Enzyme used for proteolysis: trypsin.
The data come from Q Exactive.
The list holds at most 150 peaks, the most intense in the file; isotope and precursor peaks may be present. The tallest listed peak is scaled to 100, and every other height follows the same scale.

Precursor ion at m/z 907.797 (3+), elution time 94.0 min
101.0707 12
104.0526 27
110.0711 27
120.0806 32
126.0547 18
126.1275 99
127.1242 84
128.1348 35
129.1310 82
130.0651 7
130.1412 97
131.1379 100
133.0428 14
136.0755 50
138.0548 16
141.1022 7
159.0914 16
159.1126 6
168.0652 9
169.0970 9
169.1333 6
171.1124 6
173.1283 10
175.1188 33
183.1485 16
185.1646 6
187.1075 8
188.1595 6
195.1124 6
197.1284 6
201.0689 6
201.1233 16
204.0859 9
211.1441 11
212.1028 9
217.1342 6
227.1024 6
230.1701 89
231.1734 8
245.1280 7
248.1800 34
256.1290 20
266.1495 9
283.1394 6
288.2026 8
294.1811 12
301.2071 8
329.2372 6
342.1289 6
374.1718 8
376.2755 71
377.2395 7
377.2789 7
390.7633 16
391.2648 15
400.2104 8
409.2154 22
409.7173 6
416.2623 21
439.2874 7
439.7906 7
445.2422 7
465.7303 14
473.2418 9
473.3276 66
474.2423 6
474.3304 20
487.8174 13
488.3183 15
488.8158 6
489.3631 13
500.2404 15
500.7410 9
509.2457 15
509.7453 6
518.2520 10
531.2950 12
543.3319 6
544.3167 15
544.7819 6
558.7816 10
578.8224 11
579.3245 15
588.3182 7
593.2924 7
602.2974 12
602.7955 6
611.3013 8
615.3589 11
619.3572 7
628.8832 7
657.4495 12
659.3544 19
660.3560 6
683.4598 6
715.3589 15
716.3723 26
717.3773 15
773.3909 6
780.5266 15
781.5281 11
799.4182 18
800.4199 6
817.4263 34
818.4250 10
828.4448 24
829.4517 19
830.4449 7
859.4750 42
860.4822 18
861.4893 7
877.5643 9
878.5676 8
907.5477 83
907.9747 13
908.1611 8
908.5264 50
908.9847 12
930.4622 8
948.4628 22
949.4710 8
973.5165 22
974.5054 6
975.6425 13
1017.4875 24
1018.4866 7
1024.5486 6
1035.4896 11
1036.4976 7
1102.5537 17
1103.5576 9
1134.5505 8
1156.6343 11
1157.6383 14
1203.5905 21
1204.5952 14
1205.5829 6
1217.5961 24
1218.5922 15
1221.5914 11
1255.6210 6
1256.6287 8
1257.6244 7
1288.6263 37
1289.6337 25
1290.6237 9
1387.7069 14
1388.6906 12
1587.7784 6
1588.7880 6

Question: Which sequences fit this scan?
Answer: (+229.16)-VSN(+0.98)GAGTMSVSLVADENPFAQGALR (prob. 0.98)

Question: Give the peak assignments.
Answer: 101.07 = imm Q; 104.05 = imm M; 120.08 = imm F; 126.13 = tag reporter; 127.12 = tag reporter; 128.13 = tag reporter; 129.13 = tag reporter; 130.14 = tag reporter; 131.14 = tag reporter; 175.12 = y1; 230.17 = cleaved tag; 231.17 = cleaved tag isotope; 288.20 = y2; 329.24 = b1; 416.26 = y4; 531.30 = b3; 544.32 = y5; 588.32 = b4; 615.36 = y6; 659.35 = b5; 660.36 = b5 isotope; 716.37 = b6; 717.38 = b6 isotope; 799.42 = b7-H2O; 800.42 = b7-H2O isotope; 817.43 = b7; 818.43 = b7 isotope; 859.48 = y8; 860.48 = y8 isotope; 861.49 = y8 2nd isotope; 930.46 = b8-H2O; 948.46 = b8; 949.47 = b8 isotope; 973.52 = y9; 1017.49 = b9-H2O; 1018.49 = b9-H2O isotope; 1035.49 = b9; 1036.50 = b9 isotope; 1102.55 = y10; 1103.56 = y10 isotope; 1134.55 = b10; 1203.59 = b11-H2O; 1204.60 = b11-H2O isotope; 1217.60 = y11; 1218.59 = y11 isotope; 1221.59 = b11; 1288.63 = y12; 1289.63 = y12 isotope; 1387.71 = y13

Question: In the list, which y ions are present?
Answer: y1, y2, y4, y5, y6, y8, y9, y10, y11, y12 and y13.

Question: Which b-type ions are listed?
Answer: b1, b3, b4, b5, b6, b7, b8, b9, b10 and b11.